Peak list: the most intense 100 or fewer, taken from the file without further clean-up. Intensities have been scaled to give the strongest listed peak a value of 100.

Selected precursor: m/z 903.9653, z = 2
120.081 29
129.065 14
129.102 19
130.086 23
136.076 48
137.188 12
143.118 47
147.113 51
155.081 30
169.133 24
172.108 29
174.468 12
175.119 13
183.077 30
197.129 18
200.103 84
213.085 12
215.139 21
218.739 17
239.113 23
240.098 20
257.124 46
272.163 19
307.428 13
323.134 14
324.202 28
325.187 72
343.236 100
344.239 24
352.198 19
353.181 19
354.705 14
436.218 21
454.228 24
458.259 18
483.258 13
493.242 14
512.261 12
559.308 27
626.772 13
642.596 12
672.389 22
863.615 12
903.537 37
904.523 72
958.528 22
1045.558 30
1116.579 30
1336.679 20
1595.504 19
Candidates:
1. QAGITGYASSAQLTDPVK, probability 99%
Modified residues: none | Calculated mass: 1805.9159 Da | Explained intensity: 61% | Source protein: peptidoglycan lytic exotransglycosylase (slt, B4EY49) | Protein positions: 529-546 | Measured neutral mass: 1805.916 Da
Annotation:
- int AG, 129.065
- y1-H2O, 129.102
- y1-NH3, 130.086
- Imm-Y, 136.076
- y1, 147.113
- int PV-CO, 169.133
- a2, 172.108
- b2-NH3, 183.077
- int PV, 197.129
- b2, 200.103
- int DP, 213.085
- int IT, 215.139
- b3-H2O, 239.113
- b3-NH3, 240.098
- b3, 257.124
- int GIT, 272.163
- y3, 343.236
- y3 iso1, 344.239
- b4-H2O, 352.198
- b4-NH3, 353.181
- b5-NH3, 454.228
- y4, 458.259
- y5, 559.308
- y6, 672.389
- y9, 958.528
- y10, 1045.558
- y11, 1116.579
- y13, 1336.679

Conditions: Species listed for the study: Candida albicans and Proteus mirabilis HI4320. Experimental condition: strain: HI4320; medium: KBM cell culture medium; treatment: none (unconditioned medium); time: 5 h. Proteolysis: trypsin. Recorded on Q Exactive HF.